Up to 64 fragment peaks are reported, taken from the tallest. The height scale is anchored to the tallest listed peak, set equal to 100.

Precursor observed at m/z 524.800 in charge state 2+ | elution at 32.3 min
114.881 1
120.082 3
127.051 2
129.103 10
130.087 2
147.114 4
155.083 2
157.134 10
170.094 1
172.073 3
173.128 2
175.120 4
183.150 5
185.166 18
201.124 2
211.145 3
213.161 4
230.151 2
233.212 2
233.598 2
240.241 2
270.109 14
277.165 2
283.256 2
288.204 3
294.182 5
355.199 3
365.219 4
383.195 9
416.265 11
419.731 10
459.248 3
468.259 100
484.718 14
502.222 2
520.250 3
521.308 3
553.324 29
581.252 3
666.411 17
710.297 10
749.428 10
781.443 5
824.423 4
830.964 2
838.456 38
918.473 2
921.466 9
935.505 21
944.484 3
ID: LPGDIHQIR [confident]
Monoisotopic mass: 1047.5825 Da; Intensity explained: 67%; Backbone bonds with an ion: 8 of 8; From protein: Dedicator of cytokinesis protein 1 (DOCK1, Q14185); Residues: 388-396; Species: Homo sapiens; Observed mass: 1047.585 Da
Annotation:
175.120  y1
288.204  y2
416.265  y3
553.324  y4
277.165  y4²⁺
666.411  y5
781.443  y6
838.456  y7
419.731  y7²⁺
935.505  y8
468.259  y8²⁺
211.145  b2
383.195  b4
918.473  y8-NH3
459.248  y8-H2O²⁺
183.150  a2
355.199  a4
155.083  int PG
270.109  int PGD
520.250  int PGDIH

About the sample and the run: organism=Homo sapiens. Fragmented using HCD.